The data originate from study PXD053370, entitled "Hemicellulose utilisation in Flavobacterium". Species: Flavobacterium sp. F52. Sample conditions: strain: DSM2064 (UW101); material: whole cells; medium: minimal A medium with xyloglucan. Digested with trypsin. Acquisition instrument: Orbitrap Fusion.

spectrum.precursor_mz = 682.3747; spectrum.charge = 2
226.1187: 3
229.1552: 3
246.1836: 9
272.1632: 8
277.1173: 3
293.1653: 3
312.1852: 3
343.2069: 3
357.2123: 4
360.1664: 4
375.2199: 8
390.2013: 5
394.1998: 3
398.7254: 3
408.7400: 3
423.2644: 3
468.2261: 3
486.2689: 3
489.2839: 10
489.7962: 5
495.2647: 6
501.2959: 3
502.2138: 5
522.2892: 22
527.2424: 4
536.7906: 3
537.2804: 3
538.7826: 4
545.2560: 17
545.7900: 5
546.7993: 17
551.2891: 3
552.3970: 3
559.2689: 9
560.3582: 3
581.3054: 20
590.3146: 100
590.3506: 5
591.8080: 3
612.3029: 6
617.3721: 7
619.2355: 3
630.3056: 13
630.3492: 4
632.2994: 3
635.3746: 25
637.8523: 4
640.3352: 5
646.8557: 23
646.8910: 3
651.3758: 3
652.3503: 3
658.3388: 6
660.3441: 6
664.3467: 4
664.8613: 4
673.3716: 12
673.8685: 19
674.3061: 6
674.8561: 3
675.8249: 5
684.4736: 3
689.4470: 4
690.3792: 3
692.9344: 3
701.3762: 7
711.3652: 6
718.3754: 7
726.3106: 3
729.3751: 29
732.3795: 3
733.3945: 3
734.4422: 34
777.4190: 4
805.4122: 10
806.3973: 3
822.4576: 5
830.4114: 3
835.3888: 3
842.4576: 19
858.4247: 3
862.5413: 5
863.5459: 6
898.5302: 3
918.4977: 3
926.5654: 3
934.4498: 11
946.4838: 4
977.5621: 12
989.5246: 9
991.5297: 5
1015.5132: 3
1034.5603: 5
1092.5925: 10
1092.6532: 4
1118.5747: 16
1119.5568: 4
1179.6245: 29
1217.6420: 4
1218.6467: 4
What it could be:
1. ALSDDKVLFEVK	0.99
PTMs: none
Monoisotopic mass: 1362.7395 Da
Error: -3.4 ppm
Cleavages seen: 11 of 11
Peak annotations: 229.1552 = y2-17, 246.1836 = y2, 272.1632 = b3, 277.1173 = internal FE, 357.2123 = y3-18, 375.2199 = y3, 390.2013 = internal LFE, 423.2644 = y7-17^2, 486.2689 = b9-18^2, 489.2839 = y8^2, 495.2647 = b9^2, 502.2138 = b5, 522.2892 = y4, 546.7993 = y9^2, 581.3054 = y10-18^2, 590.3146 = y10^2, 612.3029 = b6-18, 617.3721 = y5-18, 630.3056 = b6, 635.3746 = y5, 637.8523 = y11-18^2, 646.8557 = y11^2, 673.3716 = p-18^2, 673.8685 = p-17^2, 701.3762 = a7, 711.3652 = b7-18, 729.3751 = b7, 734.4422 = y6, 842.4576 = b8, 862.5413 = y7, 977.5621 = y8, 989.5246 = b9, 1092.5925 = y9, 1118.5747 = b10, 1179.6245 = y10, 1217.6420 = b11, 1218.6467 = b11 13C